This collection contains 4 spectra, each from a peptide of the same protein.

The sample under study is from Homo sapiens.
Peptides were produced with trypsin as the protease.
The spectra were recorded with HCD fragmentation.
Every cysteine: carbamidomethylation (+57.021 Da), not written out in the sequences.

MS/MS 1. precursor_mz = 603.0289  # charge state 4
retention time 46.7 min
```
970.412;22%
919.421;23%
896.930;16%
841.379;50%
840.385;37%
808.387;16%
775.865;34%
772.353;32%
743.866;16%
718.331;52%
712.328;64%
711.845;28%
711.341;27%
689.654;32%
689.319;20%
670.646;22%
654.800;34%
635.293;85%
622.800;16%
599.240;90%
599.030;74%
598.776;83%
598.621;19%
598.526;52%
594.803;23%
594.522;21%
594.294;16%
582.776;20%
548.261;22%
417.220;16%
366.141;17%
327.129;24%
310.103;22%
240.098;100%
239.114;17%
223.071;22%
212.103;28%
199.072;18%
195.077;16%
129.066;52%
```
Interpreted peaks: 417.220 is y3+; 548.261 is y4+; 635.293 is y5+; 772.353 is y6+; 919.421 is y7+; 654.800 is y10++; 711.341 is y11++; 775.865 is y12++; 840.385 is y13++; 896.930 is y14++; 689.319 is y17+++; 718.331 is y18+++; 622.800 is y10-CH4SO++; 743.866 is y12-CH4SO++; 808.387 is y13-CH4SO++; 239.114 is b2-H2O+; 240.098 is b2-NH3+; 327.129 is b3-NH3+; 599.240 is b6-H2O+; 712.328 is b7-H2O+; 970.412 is b9-H2O+; 598.526 is precursor-H2O++++; 598.776 is precursor-NH3++++; 599.030 is precursor-NH3++++ isotope; 689.654 is y17+++ isotope; 711.845 is y11++ isotope
Proposed sequence: QQSGSELEELM[Oxidation]NKFHSMNQR [confident]

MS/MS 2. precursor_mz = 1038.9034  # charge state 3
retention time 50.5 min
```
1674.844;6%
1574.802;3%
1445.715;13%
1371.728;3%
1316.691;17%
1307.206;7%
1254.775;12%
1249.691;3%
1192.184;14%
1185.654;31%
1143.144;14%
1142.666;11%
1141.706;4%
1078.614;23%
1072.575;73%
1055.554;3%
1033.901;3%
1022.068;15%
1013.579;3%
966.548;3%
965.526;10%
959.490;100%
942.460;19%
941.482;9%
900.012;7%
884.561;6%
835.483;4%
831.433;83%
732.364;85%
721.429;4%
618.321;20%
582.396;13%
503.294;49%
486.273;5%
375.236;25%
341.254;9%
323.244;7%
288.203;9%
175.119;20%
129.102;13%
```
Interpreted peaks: 175.119 is y1+; 288.203 is y2+; 375.236 is y3+; 503.294 is y4+; 618.321 is y5+; 732.364 is y6+; 831.433 is y7+; 959.490 is y8+; 1072.575 is y9+; 1185.654 is y10+; 1316.691 is y11+; 1674.844 is y14+; 341.254 is b3+; 582.396 is b5+; 884.561 is b8+; 1141.706 is b10+; 1254.775 is b11+; 835.483 is b14++; 900.012 is b15++; 965.526 is b16++; 1022.068 is b17++; 1078.614 is b18++; 1192.184 is b20++; 486.273 is y4-NH3+; 941.482 is y8-H2O+; 942.460 is y8-NH3+; 1055.554 is y9-NH3+; 323.244 is b3-H2O+
Proposed sequence: KLVQLSSKEKIWTQEMLLQVNDQSLR [confident]

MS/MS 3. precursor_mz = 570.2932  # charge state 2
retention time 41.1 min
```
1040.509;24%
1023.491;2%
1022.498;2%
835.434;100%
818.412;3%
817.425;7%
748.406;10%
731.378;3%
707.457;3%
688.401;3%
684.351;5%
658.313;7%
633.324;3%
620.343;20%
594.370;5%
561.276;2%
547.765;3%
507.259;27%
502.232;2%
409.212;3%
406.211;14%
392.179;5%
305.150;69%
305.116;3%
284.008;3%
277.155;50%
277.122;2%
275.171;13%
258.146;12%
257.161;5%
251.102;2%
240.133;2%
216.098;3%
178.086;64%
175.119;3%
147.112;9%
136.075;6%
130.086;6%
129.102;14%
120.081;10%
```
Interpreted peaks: 147.112 is y1+; 275.171 is y2+; 406.211 is y3+; 507.259 is y4+; 620.343 is y5+; 748.406 is y6+; 835.434 is y7+; 305.150 is b2+; 392.179 is b3+; 633.324 is b5+; 129.102 is y1-H2O+; 130.086 is y1-NH3+; 257.161 is y2-H2O+; 258.146 is y2-NH3+; 731.378 is y6-NH3+; 817.425 is y7-H2O+; 818.412 is y7-NH3+; 409.212 is y7-H2O++; 502.232 is b4-H2O+; 277.155 is a2+; 216.098 is int(SQ); 251.102 is int(YS); 136.075 is Imm-Y
Proposed sequence: [Acetyl]-VYSQLTMQK [confident]

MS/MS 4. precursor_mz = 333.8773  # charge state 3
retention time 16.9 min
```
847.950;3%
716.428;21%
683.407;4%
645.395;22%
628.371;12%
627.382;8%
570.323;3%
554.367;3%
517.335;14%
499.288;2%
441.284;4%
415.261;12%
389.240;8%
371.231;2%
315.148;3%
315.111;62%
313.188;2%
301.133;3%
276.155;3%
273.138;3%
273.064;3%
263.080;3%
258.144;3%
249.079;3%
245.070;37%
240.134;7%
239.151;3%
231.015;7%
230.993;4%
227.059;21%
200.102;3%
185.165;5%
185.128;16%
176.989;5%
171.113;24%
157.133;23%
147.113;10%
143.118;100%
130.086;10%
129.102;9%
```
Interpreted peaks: 147.113 is y1+; 276.155 is y2+; 389.240 is y3+; 517.335 is y4+; 645.395 is y5+; 716.428 is y6+; 415.261 is y7++; 171.113 is b2+; 129.102 is y1-H2O+; 130.086 is y1-NH3+; 258.144 is y2-H2O+; 371.231 is y3-H2O+; 627.382 is y5-H2O+; 628.371 is y5-NH3+; 143.118 is a2+; 157.133 is int(LA-CO); 185.128 is int(LA); 200.102 is int(AQ); 313.188 is int(LAQ); 441.284 is int(LAQK); 499.288 is int(QKIE)
Proposed sequence: AVLAQKIEK [confident]

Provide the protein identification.
Epidermal growth factor receptor kinase substrate 8-like protein 2 (EPS8L2, Q9H6S3).

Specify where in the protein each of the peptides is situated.
KLVQLSSKEKIWTQEMLLQVNDQSLR (77-102), AVLAQKIEK (246-254), VYSQLTMQK (677-685), QQSGSELEELMNKFHSMNQR (691-710).

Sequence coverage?
They cover 9% of the protein, 64 of its 715 residues.